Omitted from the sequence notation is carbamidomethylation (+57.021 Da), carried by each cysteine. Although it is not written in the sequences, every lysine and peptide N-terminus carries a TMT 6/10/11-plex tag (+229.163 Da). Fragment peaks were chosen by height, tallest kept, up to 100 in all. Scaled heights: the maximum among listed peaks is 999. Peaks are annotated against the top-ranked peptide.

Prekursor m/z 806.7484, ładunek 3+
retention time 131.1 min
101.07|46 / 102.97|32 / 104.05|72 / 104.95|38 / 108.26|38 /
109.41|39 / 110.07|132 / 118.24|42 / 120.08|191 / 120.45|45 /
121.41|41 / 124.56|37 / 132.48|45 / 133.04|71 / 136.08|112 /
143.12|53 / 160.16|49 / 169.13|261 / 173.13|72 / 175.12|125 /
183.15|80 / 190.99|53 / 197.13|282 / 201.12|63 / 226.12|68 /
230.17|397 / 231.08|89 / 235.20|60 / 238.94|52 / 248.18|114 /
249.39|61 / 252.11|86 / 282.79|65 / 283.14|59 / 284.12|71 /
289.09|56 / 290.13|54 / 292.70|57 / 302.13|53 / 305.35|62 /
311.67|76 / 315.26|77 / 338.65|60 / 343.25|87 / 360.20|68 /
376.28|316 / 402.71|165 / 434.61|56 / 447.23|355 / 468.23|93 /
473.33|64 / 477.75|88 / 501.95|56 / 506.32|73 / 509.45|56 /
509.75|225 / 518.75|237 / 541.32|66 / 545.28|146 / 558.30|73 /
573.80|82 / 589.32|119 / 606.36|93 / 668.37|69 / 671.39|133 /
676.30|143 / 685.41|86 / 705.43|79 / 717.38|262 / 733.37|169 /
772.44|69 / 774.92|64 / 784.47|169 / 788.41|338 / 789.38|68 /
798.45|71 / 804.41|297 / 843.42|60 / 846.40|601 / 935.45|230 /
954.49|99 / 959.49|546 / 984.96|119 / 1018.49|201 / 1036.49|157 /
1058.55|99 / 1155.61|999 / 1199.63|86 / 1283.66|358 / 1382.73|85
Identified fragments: 175.12 is y1+ | 360.20 is y4+ | 447.23 is y5+ | 676.30 is y7+ | 789.38 is y8+ | 846.40 is y9+ | 959.49 is y10+ | 1058.55 is y11+ | 1155.61 is y12+ | 1283.66 is y14+ | 1382.73 is y15+ | 843.42 is y18++ | 343.25 is b1+ | 733.37 is b4+ | 804.41 is b5+ | 935.45 is b6+ | 1036.49 is b7+ | 541.32 is b3-CH4SO+ | 1018.49 is b7-H2O+ | 1199.63 is b10-CH4SO+ | 315.26 is a1+ | 169.13 is PV-CO internal | 173.13 is TV-CO internal | 197.13 is PV internal | 201.12 is TV internal | 226.12 is GAP internal | 101.07 is Imm-Q | 104.05 is Imm-M | 230.17 is intact tag
Peptide candidates: {"IM[Oxidation]DQAMTVGAPVIGLNDSGGAR": 0.55, "IMDQAM[Oxidation]TVGAPVIGLNDSGGAR": 0.45}
Protein: Propionyl-CoA carboxylase beta chain, mitochondrial (PCCB, A0ABI7ZH36); Location: 236-257

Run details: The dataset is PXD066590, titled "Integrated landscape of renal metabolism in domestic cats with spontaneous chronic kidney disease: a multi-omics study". Source species: Felis catus. The sample: material: kidney cortex. Proteins were subjected to digestion with trypsin. Source instrument: Orbitrap Fusion Lumos.